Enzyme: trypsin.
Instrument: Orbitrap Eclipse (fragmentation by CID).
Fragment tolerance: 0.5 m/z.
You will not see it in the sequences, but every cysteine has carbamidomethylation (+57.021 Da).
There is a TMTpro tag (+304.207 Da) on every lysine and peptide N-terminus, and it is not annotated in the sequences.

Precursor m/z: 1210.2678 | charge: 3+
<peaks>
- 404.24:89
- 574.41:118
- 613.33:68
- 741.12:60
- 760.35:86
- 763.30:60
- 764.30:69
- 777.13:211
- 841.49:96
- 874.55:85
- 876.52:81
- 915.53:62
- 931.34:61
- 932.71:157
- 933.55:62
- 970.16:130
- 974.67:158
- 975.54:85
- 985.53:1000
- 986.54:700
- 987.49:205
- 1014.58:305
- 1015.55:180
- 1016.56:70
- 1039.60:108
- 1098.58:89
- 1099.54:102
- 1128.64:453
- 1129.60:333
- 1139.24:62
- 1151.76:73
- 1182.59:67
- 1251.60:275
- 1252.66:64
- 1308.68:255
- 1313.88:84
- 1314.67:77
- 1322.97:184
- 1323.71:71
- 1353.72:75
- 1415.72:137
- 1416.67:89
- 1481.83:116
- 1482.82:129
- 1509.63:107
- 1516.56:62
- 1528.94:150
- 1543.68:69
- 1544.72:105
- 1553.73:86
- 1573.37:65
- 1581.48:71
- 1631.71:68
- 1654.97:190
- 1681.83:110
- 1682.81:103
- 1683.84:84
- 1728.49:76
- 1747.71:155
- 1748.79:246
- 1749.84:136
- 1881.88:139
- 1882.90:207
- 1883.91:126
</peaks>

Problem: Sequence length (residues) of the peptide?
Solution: It has 29 residues.

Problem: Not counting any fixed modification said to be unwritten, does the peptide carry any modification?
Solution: No modification to report.

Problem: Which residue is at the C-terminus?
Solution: R = arginine.

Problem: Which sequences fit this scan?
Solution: VGLPDEVNPQQAESLGFQSDDLPQFQYFR
Estimated confidence: 99%

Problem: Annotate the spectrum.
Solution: 404.24: b1 | 574.41: b3 | 613.33: y4 | 760.35: y5 | 777.13: b12++ | 841.49: b13++ | 874.55: y14++ | 915.53: b6 | 932.71: b15-H2O++ | 970.16: b16++ | 974.67: y16++ | 985.53: y7 | 986.54: y7 M+1 | 1014.58: b7 | 1015.55: b7 M+1 | 1098.58: y8 | 1128.64: b8 | 1129.60: b8 M+1 | 1313.88: b22-H2O++ | 1322.97: b22++ | 1353.72: b10 | 1415.72: y11 | 1416.67: y11 M+1 | 1481.83: b11 | 1482.82: b11 M+1 | 1543.68: y12 | 1681.83: b13 | 1682.81: b13 M+1 | 1747.71: y14 | 1881.88: b15

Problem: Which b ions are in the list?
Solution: b1, b3, b6, b7, b8, b10, b11, b12, b13, b15, b16 and b22.

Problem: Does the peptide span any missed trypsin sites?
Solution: No, none.

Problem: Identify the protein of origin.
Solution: Stonin-1 (STON1, Q9Y6Q2), residues 149 to 177.

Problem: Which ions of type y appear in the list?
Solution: y4, y5, y7, y8, y11, y12, y14 and y16.